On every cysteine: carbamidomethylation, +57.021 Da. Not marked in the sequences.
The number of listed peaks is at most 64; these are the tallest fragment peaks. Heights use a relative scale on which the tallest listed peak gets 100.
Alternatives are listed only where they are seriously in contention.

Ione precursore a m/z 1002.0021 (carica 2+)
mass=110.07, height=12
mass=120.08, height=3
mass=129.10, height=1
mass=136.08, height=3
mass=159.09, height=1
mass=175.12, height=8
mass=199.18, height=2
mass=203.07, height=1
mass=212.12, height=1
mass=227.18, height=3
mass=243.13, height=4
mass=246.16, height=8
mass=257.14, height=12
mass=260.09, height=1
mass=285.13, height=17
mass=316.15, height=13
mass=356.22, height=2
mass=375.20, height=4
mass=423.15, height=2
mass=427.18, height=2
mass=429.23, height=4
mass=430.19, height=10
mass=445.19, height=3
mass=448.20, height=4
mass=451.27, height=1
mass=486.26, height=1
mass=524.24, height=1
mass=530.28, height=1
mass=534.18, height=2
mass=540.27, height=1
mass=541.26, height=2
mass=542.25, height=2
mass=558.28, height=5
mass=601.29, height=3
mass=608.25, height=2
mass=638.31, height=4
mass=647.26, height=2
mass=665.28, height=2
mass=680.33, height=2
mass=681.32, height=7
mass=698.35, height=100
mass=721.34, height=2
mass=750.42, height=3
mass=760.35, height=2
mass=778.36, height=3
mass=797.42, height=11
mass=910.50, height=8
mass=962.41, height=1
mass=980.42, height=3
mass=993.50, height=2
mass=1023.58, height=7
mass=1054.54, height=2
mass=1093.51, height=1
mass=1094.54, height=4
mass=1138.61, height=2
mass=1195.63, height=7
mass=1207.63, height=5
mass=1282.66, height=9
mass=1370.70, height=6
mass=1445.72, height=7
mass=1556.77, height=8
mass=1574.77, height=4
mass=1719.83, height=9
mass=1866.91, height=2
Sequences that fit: {"SDIIEYSGDLLVPPEEAR": 0.99}
PTMs: none
Molecular formula: C88H139N21O32
Calculated monoisotopic mass: 2001.9895 Da
Error: +0.1 ppm
Cleavages seen: 15 of 17
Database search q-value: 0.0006
Protein: Thioredoxin domain-containing protein 9 (LOC118281199, A0A2H1WGX7)
Location: 169-186
Protein's organism: Spodoptera frugiperda
Stretches of unproven order: S1-D2, P14-E15
Assignments: 698.35: y(6)+ | 316.15: b(3)+ | 797.42: y(7)+ | 1282.66: y(12)+ | 246.16: y(2)+ | 175.12: y(1)+ | 910.50: y(8)+ | 681.32: y(6)-NH3+ | 1445.72: y(13)+ | 1195.63: y(11)+ | 1023.58: y(9)+ | 558.28: b(5)+ | 243.13: internal IE | 429.23: b(4)+ | 375.20: y(3)+ | 1574.77: y(14)+ | 980.42: b(9)+ | 601.29: y(5)+ | 136.08: imm(Y) | 227.18: internal II | 721.34: b(6)+ | 1138.61: y(10)+ | 199.18: internal II-CO | 680.33: y(6)-H2O+ | 356.22: internal IIE | 423.15: internal YSGD | 427.18: internal PEEA | 524.24: internal PPEEA | 540.27: b(5)-H2O+ | 260.09: internal SGD | 530.28: a(5)+ | 203.07: b(2)+ | 962.41: b(9)-H2O+ | 1093.51: b(10)+

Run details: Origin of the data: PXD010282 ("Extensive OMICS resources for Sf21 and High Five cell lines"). The study's record names Spodoptera frugiperda and Trichoplusia ni. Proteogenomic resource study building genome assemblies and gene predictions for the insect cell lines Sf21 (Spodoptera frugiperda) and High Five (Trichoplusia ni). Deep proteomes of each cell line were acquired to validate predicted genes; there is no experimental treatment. Recorded for this sample: strain: Sf21; material: cells; extract: tryptic peptides, high pH reversed-phase prefractionated; method: MaxQuant Andromeda peak list, HCD FTMS. Digestion protease: trypsin. Peaks come from MaxQuant's processed lists, in which most multiply charged fragments are given as 1+.